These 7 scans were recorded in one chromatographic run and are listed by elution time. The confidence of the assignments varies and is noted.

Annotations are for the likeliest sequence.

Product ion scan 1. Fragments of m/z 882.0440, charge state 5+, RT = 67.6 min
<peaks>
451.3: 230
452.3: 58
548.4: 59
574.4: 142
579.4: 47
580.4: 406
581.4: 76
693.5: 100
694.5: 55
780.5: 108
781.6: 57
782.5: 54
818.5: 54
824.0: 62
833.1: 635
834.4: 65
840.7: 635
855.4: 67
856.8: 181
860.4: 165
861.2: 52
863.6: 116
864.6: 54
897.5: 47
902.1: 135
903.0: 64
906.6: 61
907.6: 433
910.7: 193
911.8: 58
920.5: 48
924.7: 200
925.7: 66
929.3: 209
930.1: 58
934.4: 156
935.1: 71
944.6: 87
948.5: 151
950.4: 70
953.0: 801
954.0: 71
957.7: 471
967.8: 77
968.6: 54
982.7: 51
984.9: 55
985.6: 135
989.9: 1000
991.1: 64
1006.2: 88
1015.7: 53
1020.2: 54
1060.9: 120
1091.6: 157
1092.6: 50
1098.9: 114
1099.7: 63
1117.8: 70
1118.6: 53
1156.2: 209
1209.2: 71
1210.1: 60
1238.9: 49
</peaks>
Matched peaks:
ion	m/z
y1 +K[+304.2071]	451.3
y2 +E	580.4
y3 +L	693.5
y4 +S	780.5
b16^2+	1015.7
b18^3+ +GK[+304.2071]	840.7
b20^3+ +PL	910.7
b21^3+ +A	934.4
b24^3+ +TDY	1060.9
b27^3+ +N[+0.9840]GN	1156.2
y1 13C	452.3
y2 13C	581.4
y3 13C	694.5
y4 13C	781.6
ID: [+304.2071]-HFPEAGIHYPDSTTGDGK[+304.2071]PLATDYN[+0.9840]GNC[+57.0215]SLEK[+304.2071] with an M+1 precursor [75%]; alternatively [+304.2071]-HFPEAGIHYPDSTTGDGK[+304.2071]PLATDYNGN[+0.9840]C[+57.0215]SLEK[+304.2071] with an M+1 precursor [15%]
Protein: NADH dehydrogenase [ubiquinone] 1 alpha subcomplex subunit 10, mitochondrial (NDUFA10, O95299); Taxon: Homo sapiens

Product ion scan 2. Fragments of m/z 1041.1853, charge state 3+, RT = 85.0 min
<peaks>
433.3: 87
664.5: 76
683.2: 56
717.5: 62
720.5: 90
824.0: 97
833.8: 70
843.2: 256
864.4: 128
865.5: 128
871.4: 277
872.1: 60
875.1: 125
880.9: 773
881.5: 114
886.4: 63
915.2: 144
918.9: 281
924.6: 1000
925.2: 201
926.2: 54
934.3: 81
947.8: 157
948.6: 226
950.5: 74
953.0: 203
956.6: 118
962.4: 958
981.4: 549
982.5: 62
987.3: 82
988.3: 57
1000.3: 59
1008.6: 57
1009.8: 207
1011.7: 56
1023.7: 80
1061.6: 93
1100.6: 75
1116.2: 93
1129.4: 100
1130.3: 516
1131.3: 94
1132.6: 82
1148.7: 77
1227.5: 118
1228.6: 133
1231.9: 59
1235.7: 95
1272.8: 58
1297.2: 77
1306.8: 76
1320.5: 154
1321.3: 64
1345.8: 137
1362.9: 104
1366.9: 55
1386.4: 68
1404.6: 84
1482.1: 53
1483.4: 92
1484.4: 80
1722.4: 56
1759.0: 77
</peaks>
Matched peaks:
ion	m/z
y8	864.4
y11 +PEH	1227.5
y12^2+ +H	683.2
y14^2+ +WD	833.8
y17^2+ +NLE	1011.7
b1 +[+304.2071]-Q	433.3
b5	886.4
b7 +TI	1100.6
b13^2+	947.8
b16^2+ +PEH	1129.4
b18^3+ +PN	824.0
b20^2+ +GI	1320.5
b20^3+	880.9
b21^3+ +M	924.6
b6 or b14-H2O^2+	987.3
ID: [+304.2071]-QPNLETINLEWDHPEHPNGIMIGY [75%]

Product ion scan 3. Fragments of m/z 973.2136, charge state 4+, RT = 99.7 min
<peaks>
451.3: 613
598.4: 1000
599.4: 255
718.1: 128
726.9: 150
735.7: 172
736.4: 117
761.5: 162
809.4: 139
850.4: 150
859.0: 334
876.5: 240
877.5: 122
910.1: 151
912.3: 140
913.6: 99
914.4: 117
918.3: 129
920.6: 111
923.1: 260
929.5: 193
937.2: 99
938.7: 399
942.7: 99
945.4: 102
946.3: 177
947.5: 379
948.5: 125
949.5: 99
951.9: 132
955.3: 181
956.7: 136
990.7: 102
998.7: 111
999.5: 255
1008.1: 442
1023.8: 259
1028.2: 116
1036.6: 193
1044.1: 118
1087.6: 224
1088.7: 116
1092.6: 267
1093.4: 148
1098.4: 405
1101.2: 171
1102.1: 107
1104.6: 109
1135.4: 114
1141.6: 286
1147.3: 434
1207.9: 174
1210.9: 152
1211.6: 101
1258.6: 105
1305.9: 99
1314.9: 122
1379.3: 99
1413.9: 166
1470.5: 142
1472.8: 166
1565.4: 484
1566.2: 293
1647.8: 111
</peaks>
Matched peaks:
ion	m/z
y1 +K[+304.2071]	451.3
y2 +F	598.4
y3 +Y	761.5
y4 +D	876.5
y5 +A	947.5
y13^2+	910.1
y14^2+ +G	938.7
y16^2+ +GL	1023.8
y17^2+ +Q	1087.6
y19^2+ +FV	1210.9
y27^2+	1647.8
b13	1470.5
b13^2+	735.7
b15^2+ +FV	859.0
b16^2+ +Q	923.1
b17^2+ +G	951.9
b18^2+ +L	1008.1
b19^2+ +G	1036.6
b20^2+ +E	1101.2
b22^2+ +NV	1207.9
b24^2+ +TI	1314.9
b25^2+ +E	1379.3
b29^2+	1565.4
y2 13C	599.4
y4 13C	877.5
y5 13C	948.5
ID: HDSEQDNSDNNTIFVQGLGENVTIESVADYFK[+304.2071] [99%]
Modified residues: a TMTpro tag on K32; Formula: C161[13C]7H254N42[15N]2O62; Protein: RNA-binding protein FUS (FUS, P35637); Taxon: Homo sapiens

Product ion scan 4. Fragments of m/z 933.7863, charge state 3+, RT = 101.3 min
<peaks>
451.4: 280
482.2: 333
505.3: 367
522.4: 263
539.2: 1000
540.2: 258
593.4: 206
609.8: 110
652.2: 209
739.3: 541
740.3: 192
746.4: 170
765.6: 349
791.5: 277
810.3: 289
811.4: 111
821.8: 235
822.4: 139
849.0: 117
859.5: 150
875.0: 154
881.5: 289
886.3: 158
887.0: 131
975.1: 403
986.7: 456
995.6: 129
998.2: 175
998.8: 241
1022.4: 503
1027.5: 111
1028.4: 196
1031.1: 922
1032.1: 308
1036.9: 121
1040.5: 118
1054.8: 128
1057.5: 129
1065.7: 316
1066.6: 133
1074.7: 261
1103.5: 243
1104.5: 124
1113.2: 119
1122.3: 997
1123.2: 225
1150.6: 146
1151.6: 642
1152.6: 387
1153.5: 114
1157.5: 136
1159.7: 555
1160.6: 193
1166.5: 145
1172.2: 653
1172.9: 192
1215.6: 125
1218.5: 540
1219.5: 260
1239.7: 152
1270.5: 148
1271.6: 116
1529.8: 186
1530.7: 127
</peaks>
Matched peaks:
ion	m/z
y3 +C[+57.0215]FR	482.2
y4 +G	539.2
y5 +L	652.2
y6 +S	739.3
y7 +A	810.3
y9 +SM	1028.4
y10 +E	1157.5
y11 +L	1270.5
y14^2+ +PDV	791.5
y15^2+ +D	849.0
y18^2+ +GEL	998.8
b2 +[+304.2071]-SL	505.3
b8	1103.5
b9 +D	1218.5
b12 +PDV	1529.8
b12^2+	765.6
b13^2+ +L	821.8
b14^2+ +E	886.3
b16^2+ +SM	995.6
b17^2+ +A	1031.1
b18^2+ +S	1074.7
b20^2+ +LG	1159.7
b21^2+ +C[+57.0215]	1239.7
b16-H2O^2+	986.7
b18-H2O^2+	1065.7
b19-H2O^2+	1122.3
b20-H2O^2+	1150.6
y4 13C	540.2
y6 13C	740.3
y7 13C	811.4
b8 13C	1104.5
b9 13C	1219.5
y11 13C	1271.6
b12 13C	1530.7
ID: [+304.2071]-SLPSN[+0.9840]GELDPDVLESMASLGC[+57.0215]FR [85%]
Modified residues: a TMTpro tag on the N-terminus, deamidation on N5 and carbamidomethylation on C21; Formula: C113[13C]7H192N28[15N]2O42S2; Protein: Serine/threonine-protein kinase BRSK1 (BRSK1, Q8TDC3); Taxon: Homo sapiens

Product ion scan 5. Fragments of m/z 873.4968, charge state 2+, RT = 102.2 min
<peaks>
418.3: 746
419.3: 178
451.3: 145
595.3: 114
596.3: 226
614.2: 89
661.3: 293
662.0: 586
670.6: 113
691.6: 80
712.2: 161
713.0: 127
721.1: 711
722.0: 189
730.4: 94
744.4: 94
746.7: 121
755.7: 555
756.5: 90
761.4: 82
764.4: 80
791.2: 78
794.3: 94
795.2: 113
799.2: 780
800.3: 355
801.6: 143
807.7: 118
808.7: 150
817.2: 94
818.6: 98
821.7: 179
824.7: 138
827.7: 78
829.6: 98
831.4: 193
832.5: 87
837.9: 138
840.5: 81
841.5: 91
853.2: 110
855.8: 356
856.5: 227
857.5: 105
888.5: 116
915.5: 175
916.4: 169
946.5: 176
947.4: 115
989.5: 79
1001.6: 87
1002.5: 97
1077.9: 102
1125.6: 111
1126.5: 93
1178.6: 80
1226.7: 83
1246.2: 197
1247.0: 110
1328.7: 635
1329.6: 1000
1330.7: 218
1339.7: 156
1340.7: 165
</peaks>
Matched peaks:
ion	m/z
y8	831.4
y9 +D	946.5
y13	1328.7
b1 +[+304.2071]-I	418.3
b6	915.5
b8 +PL	1125.6
b9 +T	1226.7
b10 +I	1339.7
b1 13C	419.3
y8 13C	832.5
y9 13C	947.4
b8 13C	1126.5
b10 13C	1340.7
ID: [+304.2071]-IPADVDPLTITSSL [90%]
Modified residues: a TMTpro tag on the N-terminus; Formula: C72[13C]7H133N15[15N]2O26; Protein: Alpha-crystallin B chain (CRYAB, P02511); Taxon: Homo sapiens

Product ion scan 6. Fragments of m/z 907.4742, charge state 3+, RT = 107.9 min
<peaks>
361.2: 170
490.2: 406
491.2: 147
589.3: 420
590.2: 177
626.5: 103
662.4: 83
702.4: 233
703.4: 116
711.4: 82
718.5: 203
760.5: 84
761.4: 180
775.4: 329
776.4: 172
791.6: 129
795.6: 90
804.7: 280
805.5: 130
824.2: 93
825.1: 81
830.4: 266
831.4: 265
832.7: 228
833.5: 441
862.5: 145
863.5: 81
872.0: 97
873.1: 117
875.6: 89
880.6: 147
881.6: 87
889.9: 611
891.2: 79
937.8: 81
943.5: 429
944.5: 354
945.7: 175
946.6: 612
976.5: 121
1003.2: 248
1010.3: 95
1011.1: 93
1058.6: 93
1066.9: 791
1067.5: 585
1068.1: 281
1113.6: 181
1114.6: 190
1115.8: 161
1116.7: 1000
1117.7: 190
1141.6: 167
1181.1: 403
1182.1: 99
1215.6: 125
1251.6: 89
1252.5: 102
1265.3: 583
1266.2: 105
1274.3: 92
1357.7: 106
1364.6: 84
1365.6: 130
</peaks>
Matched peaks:
ion	m/z
y3 +SVR	361.2
y4 +E	490.2
y5 +V	589.3
y6 +L	702.4
y7 +Q	830.4
y8 +L	943.5
y10 +GI	1113.6
y16^2+	873.1
b3 +[+304.2071]-ELD	662.4
b4 +L	775.4
b5 +S	862.5
b6 +N	976.5
b8 +N[+0.9840]C[+57.0215]	1251.6
b9 +L	1364.6
b12^2+ +GDA	804.7
b16^2+	1010.3
b17^2+ +L	1066.9
b12-H2O^2+	795.6
b14-H2O^2+	880.6
y4 13C	491.2
y5 13C	590.2
y6 13C	703.4
b4 13C	776.4
b5 13C	863.5
ID: [+304.2071]-ELDLSNN[+0.9840]C[+57.0215]LGDAGILQLVESVR [85%]; alternatively [+304.2071]-ELDLSN[+0.9840]NC[+57.0215]LGDAGILQLVESVR [10%]
The site of the modification is ambiguous.
Modified residues: a TMTpro tag on the N-terminus, deamidation on N7 and carbamidomethylation on C8; Formula: C109[13C]7H195N29[15N]2O41S; Protein: Ribonuclease inhibitor (RNH1, P13489); Taxon: Homo sapiens

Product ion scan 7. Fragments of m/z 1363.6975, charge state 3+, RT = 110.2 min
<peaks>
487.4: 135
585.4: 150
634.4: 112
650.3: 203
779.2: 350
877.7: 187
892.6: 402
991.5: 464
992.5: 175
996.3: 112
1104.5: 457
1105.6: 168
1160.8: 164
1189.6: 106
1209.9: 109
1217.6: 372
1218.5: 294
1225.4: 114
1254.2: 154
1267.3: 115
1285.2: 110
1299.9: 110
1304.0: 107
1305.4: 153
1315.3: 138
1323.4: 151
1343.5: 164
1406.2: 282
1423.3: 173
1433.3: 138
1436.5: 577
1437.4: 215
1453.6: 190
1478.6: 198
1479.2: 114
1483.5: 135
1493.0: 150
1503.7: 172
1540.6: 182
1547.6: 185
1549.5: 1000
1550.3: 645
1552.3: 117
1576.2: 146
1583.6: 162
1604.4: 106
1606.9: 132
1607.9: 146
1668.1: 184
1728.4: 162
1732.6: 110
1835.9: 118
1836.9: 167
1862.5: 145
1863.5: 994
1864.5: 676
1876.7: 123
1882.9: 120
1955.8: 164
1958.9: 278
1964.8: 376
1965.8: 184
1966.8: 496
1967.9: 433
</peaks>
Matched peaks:
ion	m/z
y8	996.3
y13	1583.6
y25^2+	1436.5
y26^2+ +L	1493.0
y27^2+ +L	1549.5
y30^2+ +LED	1728.4
b3 +[+304.2071]-LSE	634.4
b6 +LED	991.5
b8 +LL	1217.6
b11^2+ +PSR	779.2
b13^2+ +PE	892.6
b18^2+	1160.8
b21^2+ +GET	1304.0
b23^2+ +EE	1433.3
b25^2+ +VE	1547.6
y16 or b14	1882.9
b6 13C	992.5
b8 13C	1218.5
ID: [+304.2071]-LSELEDLLPSRPEVPNIIGETEEVELQ[+0.9840]EFDSTR [25%]; alternatively [+304.2071]-LSELEDLLPSRPEVPN[+0.9840]IIGETEEVELQEFDSTR [5%]; alternatively [+304.2071]-LSELEDLLPSRPEVPNIIGETEEVELQEFDSTR[+0.9840] [5%]
The site of the modification is ambiguous.

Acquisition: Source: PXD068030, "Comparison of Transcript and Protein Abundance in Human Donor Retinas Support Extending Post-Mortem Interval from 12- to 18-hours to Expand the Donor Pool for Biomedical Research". Taxon: Homo sapiens. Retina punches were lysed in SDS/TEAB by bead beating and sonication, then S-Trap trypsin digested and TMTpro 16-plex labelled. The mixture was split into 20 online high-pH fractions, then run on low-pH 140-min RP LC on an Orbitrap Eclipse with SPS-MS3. Sample details: material: retina (macular punch inferior to fovea); mixed in multiplex: post-mortem interval 12 h and 18 h, 7 donors; fraction: high pH fraction 24% acetonitrile. The sample was digested using trypsin. Data were collected with CID fragmentation on Orbitrap Eclipse. Low-resolution MS/MS; allow 0.5 m/z on fragment masses.